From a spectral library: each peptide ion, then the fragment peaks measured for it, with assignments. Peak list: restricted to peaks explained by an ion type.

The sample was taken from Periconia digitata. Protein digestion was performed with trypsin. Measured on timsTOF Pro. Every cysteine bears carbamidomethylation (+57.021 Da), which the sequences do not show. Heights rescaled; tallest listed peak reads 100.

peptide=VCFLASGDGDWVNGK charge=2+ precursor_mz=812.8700
318.172 (2) [y3]
407.170 (7) [b3]
520.255 (9) [b4]
563.299 (3) [a5]
591.288 (9) [b5]
603.325 (2) [y5]
660.313 (4) [b6-H2O]
678.326 (4) [b6]
717.338 (1) [b7-H2O]
718.338 (3) [y6]
763.335 (5) [y14^2]
775.369 (6) [y7]
804.365 (4) [precursor-NH3^2]
890.407 (2) [y8]
947.416 (13) [y9]
1022.416 (2) [b10]
1034.451 (24) [y10]
1105.481 (28) [y11]
1218.565 (8) [y12]
1307.544 (1) [b12]
1365.630 (21) [y13]
1421.599 (1) [b13]
1624.734 (100) [precursor]
Reliability: almost certain, 99%

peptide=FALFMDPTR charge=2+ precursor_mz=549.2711
332.194 (7) [b3]
373.212 (16) [y3]
463.232 (4) [int. ALFM]
479.257 (2) [b4]
488.241 (15) [y4]
619.282 (49) [y5]
766.352 (100) [y6]
879.435 (62) [y7]
950.472 (21) [y8]
Reliability: almost certain, 99%